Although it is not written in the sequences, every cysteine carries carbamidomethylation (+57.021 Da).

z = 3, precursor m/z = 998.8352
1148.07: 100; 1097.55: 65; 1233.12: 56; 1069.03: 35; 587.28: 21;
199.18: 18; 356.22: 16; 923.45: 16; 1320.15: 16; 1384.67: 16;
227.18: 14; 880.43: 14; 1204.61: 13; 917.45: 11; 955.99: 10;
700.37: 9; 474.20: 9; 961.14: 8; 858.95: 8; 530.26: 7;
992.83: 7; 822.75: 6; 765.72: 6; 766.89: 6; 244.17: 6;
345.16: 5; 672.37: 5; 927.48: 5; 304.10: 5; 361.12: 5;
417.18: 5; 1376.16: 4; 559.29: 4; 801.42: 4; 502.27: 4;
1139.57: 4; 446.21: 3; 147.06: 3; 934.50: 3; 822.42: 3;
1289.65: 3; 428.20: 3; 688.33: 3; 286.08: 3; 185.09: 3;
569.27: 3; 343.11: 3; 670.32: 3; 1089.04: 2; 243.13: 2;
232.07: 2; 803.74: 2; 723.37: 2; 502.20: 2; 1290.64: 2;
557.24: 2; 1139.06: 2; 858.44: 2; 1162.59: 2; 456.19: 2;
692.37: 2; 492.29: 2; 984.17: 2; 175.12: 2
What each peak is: 175.12 y1 +R; 492.29 y4 +AVF; 692.37 y6 +AE; 934.50 y8 +LE; 723.37 y12^2; 766.89 y13^2 +S; 858.95 y15^2 +AL; 927.48 y16^2 +H; 955.99 y17^2 +G; 1069.03 y19^2 +PE; 1097.55 y20^2 +G; 1148.07 y21^2 +T; 1204.61 y22^2 +I; 1233.12 y23^2 +G; 530.26 b4; 587.28 b5 +G; 700.37 b6 +I; 801.42 b7 +T; 858.44 b8 +G; 1089.04 y20-17^2; 1139.06 y21-18^2; 569.27 b5-18; 502.27 a4; 559.29 a5; 672.37 a6; 992.83 precursor-18^3; 243.13 internal LE; 1139.57 y21-18^2+i
Putative peptide: (carb)-ILEMGITGPEGHALSRPEELEAEAVFR
Assignment confidence: 99%
Also possible: nothing close
Mods: carbamylation on the N-terminus | Chemical formula: C130H208N36O43S | Monoisotopic mass: 2993.4917 Da | Intensity explained: 63% | Bonds covered: 14 of 26 | Measured neutral mass: 2993.484 Da

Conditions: The biological source of the sample is Homo sapiens. Recorded for this sample: clinical group: histologically normal; time: fetal; material: brain; extract: SDS-PAGE gel protein fractionation; method: gel fractionation, LTQ Orbitrap Velos; fraction: 12. Enzyme used for proteolysis: trypsin. Which fragmentation method? HCD.